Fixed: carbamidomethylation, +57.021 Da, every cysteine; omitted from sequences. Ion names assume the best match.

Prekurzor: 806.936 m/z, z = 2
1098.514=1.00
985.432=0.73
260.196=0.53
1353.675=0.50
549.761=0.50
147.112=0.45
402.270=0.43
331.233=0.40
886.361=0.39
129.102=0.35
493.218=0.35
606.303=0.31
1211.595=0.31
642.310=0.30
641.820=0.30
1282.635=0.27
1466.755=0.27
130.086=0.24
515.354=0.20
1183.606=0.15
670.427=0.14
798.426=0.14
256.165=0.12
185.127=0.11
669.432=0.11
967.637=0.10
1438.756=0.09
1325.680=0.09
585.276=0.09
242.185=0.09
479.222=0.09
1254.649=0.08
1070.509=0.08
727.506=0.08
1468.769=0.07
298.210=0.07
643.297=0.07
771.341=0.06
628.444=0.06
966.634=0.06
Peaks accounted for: 147.112 (y1+ +K) | 260.196 (y2+ +L) | 331.233 (y3+ +A) | 402.270 (y4+ +A) | 515.354 (y5+ +I) | 628.444 (y6+ +I) | 727.506 (y7+ +V) | 771.341 (b7+) | 886.361 (b8+ +D) | 985.432 (b9+ +V) | 493.218 (b9++) | 1098.514 (b10+ +I) | 549.761 (b10++) | 1211.595 (b11+ +I) | 606.303 (b11++) | 1282.635 (b12+ +A) | 641.820 (b12++) | 1353.675 (b13+ +A) | 1466.755 (b14+ +L) | 129.102 (y1-H2O+) | 130.086 (y1-NH3+) | 242.185 (y2-H2O+) | 1183.606 (a11+) | 1254.649 (a12+) | 1325.680 (a13+) | 1438.756 (a14+) | 798.426 (parent-NH3++) | 185.127 (internal-IA) | 256.165 (internal-IAA) | 298.210 (internal-IIA)
Proposed sequence: ANNRADEDVIIAALK [near certain]
Modifications: none | Elemental formula: C68H117N21O24 | Intensity explained: 89% | Bond coverage: 8 of 14 | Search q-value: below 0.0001 | From protein: Apolipophorins (100120378, A0A7M7G5E8) | Position in protein: 459-473 | Neutral mass: 1611.857 Da

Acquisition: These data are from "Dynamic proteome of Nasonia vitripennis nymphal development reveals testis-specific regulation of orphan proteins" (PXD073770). Species sampled: Nasonia vitripennis. Cleavage enzyme: trypsin. Recorded on Q Exactive HF.